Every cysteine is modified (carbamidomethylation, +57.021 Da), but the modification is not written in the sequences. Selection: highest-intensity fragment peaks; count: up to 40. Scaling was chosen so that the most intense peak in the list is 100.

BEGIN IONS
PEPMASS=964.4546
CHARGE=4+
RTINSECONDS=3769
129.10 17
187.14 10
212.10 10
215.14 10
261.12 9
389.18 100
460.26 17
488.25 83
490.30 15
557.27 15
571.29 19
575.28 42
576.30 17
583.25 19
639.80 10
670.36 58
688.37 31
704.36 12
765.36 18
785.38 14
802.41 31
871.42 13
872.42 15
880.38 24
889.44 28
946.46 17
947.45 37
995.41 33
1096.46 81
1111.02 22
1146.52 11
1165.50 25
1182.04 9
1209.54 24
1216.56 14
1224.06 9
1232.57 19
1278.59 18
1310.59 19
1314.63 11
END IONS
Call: KTDFDEETQALLTAEEERNPNLTITDDCDTITR
Posterior probability: 90%
Theoretical neutral mass: 3853.7800 Da
Share of listed intensity explained: 39%
Cleavages seen: 14 of 32
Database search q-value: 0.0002
Protein match: NACHT, LRR and PYD domains-containing protein 4 (NLRP4, Q96MN2)
Location: 959-991
Organism: Homo sapiens
Neutral mass: 3853.789 Da
Residues the ladder does not order: K1-A10, E15-N19, P20-N21, C28-D29, T30-R33
Peak identities: 490.30 is y4 | 765.36 is y6 | 880.38 is y7 | 995.41 is y8 | 1096.46 is y9 | 1209.54 is y10 | 1310.59 is y11 | 1146.52 is y19 2+ | 1182.04 is y20 2+ | 1232.57 is y21 2+ | 1165.50 is b10 | 583.25 is b10 2+ | 1278.59 is b11 | 639.80 is b11 2+ | 1111.02 is b19 2+ | 1216.56 is b21 2+ | 1224.06 is y21-NH3 2+ | 1314.63 is b23-H2O 2+

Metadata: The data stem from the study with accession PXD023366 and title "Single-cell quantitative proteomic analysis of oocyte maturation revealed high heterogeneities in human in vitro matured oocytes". Sample: Homo sapiens. Sample details: material: oocyte (single cell); time: metaphase II; treatment: in vivo maturation. Digestion of the proteins employed trypsin. Spectra from Q Exactive HF, fragmentation method HCD.